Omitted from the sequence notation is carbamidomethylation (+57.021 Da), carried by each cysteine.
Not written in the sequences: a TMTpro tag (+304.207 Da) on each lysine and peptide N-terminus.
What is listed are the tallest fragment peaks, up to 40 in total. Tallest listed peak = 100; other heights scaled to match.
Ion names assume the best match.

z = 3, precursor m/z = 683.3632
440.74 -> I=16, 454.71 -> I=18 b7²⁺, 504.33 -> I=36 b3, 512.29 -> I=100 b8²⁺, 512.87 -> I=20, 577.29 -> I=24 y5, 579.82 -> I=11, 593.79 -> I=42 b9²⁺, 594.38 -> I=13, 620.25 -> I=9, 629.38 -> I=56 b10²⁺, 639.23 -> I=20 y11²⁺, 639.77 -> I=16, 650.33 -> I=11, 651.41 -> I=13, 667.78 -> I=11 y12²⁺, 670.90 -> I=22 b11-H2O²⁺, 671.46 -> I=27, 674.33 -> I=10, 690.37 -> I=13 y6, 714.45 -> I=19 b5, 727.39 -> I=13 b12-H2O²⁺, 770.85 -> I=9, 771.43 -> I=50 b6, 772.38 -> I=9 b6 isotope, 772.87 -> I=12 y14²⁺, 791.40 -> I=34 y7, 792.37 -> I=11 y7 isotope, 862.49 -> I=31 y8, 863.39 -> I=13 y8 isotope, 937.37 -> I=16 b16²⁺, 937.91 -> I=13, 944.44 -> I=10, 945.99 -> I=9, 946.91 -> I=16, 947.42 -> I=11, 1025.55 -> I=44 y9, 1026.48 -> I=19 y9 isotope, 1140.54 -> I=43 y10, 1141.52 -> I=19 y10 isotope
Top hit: AGAPLGHDYATLSLSDR - 0.99
Molecular formula: C83[13C]7H143N23[15N]2O29 | Calculated monoisotopic mass: 2047.0659 Da | Matched intensity: 76% | Bond coverage: 10 of 16 | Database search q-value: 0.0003 | Order not fixed by the main ion series: A1-A3, P4-L5, S13-D16

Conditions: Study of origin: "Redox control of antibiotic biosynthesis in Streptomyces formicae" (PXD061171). The material is from Streptomyces formicae. Sample conditions: material: whole-cell biomass; medium: SFM agar; time: 5 days growth. The proteins had been digested by trypsin. The measurements used Orbitrap Eclipse as the mass spectrometer and CID for fragmentation. Expect fragment mass errors of up to 0.5 m/z.